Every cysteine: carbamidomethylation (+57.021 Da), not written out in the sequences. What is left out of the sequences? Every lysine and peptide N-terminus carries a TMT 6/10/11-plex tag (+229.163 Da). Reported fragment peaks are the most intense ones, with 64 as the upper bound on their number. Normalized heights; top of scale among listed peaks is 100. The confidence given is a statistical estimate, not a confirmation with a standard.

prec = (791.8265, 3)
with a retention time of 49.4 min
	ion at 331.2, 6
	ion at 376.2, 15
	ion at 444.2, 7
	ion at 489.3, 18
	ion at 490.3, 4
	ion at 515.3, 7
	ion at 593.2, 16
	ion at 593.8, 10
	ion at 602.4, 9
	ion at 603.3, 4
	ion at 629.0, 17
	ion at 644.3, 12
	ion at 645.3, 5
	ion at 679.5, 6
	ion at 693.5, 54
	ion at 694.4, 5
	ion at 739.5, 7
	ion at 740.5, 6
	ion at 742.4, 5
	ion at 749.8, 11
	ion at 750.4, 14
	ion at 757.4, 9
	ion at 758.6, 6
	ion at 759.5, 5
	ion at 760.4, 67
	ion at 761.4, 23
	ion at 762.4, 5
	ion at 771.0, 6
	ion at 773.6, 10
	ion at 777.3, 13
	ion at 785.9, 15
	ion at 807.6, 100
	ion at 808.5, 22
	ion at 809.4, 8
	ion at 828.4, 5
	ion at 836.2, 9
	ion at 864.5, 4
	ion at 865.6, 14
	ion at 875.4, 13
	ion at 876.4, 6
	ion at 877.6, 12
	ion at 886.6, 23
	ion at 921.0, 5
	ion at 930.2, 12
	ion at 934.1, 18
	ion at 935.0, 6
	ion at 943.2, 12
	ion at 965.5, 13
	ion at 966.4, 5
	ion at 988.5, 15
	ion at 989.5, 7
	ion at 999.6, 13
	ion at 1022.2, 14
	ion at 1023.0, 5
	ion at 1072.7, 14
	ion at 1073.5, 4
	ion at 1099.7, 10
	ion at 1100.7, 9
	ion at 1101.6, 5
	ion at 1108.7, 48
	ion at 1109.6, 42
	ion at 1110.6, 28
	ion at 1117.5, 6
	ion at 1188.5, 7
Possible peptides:
1. TLAEIAKAELDGTILK | almost certain
Theoretical neutral mass: 2372.4499 Da; Precursor mass error: +3.3 ppm; Protein: Paraspeckle component 1 (PSPC1, Q8WXF1); Position in protein: 128-143; Protein's organism: Homo sapiens; Measured neutral mass: 2372.458 Da; Residues the ladder does not order: none
Matched peaks:
mz,ion
331.2,b1
376.2,y1
444.2,b2
489.3,y2
490.3,y2 13C
515.3,b3
593.2,b7++
602.4,y3
603.3,y3 13C
629.0,b8++
644.3,b4
645.3,b4 13C
693.5,b9++
742.4,y5-H2O
750.4,b10++
757.4,b5
758.6,b5 13C
760.4,y5
761.4,y5 13C
773.6,y10++
785.9,precursor-H2O+++
807.6,b11++
828.4,b6
836.2,b12++
865.6,y12++
875.4,y6
876.4,y6 13C
877.6,b13-H2O++
886.6,b13++
921.0,y13-H2O++
930.2,y13++
934.1,b14-H2O++
943.2,b14++
965.5,y14++
988.5,y7
989.5,y7 13C
999.6,b15++
1022.2,y15++
1117.5,y8
1188.5,y9

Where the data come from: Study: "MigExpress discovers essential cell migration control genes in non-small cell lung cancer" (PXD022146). The sample is from Homo sapiens. Sample conditions: material: cultured cells (cell lysate); medium: RPMI with 10% FBS. The digest was prepared with trypsin. Instrument: Orbitrap Fusion Lumos (fragmentation by CID). Fragments were measured at unit resolution, so match them within 0.5 m/z.